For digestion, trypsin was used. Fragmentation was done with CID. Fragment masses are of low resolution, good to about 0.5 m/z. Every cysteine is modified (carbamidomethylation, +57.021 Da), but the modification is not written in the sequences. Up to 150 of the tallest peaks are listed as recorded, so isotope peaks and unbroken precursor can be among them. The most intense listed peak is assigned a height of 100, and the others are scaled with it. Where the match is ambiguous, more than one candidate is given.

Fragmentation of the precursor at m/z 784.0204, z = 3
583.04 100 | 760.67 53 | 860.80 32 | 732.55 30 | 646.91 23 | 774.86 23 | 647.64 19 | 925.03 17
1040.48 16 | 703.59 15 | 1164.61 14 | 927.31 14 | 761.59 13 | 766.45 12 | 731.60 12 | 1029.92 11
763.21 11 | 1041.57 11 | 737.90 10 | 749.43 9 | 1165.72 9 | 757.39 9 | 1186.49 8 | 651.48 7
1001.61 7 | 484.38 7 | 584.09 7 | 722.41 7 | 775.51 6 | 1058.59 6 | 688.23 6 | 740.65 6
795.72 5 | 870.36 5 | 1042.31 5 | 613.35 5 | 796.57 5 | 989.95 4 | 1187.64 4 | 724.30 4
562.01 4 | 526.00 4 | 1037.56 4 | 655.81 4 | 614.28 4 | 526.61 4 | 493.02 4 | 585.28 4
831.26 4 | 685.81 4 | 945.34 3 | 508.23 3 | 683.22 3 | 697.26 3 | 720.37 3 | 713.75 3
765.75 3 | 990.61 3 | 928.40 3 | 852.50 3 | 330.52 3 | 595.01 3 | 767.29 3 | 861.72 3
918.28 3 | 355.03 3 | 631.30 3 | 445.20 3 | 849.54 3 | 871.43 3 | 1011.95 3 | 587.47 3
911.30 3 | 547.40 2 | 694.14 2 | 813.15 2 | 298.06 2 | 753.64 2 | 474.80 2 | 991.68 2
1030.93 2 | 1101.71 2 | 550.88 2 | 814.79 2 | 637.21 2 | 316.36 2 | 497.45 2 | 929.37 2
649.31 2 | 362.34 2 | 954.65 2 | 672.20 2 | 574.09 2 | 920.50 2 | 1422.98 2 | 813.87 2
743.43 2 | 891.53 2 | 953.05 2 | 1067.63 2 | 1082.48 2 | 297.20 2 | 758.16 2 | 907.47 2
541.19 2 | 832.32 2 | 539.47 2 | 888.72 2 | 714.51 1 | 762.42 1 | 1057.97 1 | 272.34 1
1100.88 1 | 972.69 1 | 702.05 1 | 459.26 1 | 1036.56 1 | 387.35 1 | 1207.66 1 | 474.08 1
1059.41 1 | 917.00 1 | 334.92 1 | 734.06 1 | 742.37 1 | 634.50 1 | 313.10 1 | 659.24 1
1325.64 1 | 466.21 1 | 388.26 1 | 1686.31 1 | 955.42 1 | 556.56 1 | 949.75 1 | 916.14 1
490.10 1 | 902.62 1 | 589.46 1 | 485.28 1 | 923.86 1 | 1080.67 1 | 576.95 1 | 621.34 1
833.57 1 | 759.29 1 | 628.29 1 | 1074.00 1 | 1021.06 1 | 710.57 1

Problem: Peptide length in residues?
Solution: The peptide is 22 residues long.

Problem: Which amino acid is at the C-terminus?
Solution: That is arginine (R).

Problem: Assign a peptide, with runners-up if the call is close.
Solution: {"EGGEEEEAGGLKPM(ox)AAEM(ox)VEVR": "very strong, 99%"}

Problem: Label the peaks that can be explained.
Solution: 583.04 -> y10(2+); 760.67 -> y14(2+); 860.80 -> y16(2+); 646.91 -> y11(2+); 925.03 -> y17(2+) or b18(2+); 1040.48 -> b11-H2O; 703.59 -> y12(2+); 1164.61 -> y10; 927.31 -> b10-H2O; 1029.92 -> b20-H2O(2+); 1041.57 -> b11-H2O iso1; 1165.72 -> y10 iso1; 1186.49 -> b12; 1058.59 -> b11; 870.36 -> b9-H2O; 613.35 -> b6-H2O; 1187.64 -> b12 iso1; 831.26 -> b8; 945.34 -> b10; 928.40 -> b10-H2O iso1; 849.54 -> y7; 871.43 -> b9-H2O iso1; 832.32 -> b8 iso1; 1059.41 -> b11 iso1